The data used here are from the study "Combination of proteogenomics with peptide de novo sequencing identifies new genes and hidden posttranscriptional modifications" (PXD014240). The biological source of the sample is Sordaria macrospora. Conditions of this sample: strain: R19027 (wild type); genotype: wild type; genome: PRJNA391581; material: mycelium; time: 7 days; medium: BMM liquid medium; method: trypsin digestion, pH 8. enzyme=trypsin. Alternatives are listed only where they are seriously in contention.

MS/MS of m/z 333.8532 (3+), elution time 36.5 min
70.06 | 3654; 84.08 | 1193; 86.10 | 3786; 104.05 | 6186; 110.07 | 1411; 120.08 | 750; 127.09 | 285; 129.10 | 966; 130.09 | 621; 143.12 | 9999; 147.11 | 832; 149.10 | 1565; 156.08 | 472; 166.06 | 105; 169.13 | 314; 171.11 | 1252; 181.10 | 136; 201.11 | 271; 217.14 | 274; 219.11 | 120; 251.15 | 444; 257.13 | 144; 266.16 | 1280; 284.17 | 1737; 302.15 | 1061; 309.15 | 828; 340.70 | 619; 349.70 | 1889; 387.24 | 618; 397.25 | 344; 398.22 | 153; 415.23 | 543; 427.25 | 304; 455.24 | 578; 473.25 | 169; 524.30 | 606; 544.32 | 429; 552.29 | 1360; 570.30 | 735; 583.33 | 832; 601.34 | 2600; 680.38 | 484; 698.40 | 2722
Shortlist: {"GIMPGFIHK": "firm, 99%"}
Mods: none
Error: +0.6 ppm
Share of listed intensity explained: 84%
Cleavages seen: 7 of 8
Taxon: Sordaria macrospora
Peptide ends: one end was not made by the enzyme
Marked peaks: 70.06: imm P, 84.08: imm K-NH3, 86.10: imm L/I, 104.05: imm M, 110.07: imm H, 120.08: imm F, 129.10: y1-H2O, 130.09: y1-NH3, 143.12: a2, 147.11: y1, 171.11: b2, 251.15: internal IH, 266.16: y2-H2O, 284.17: y2, 302.15: b3, 349.70: y6++, 397.25: y3, 398.22: internal FIH, 415.23: internal PGFI, 455.24: internal GFIH, 544.32: y4, 552.29: internal PGFIH, 601.34: y5, 698.40: y6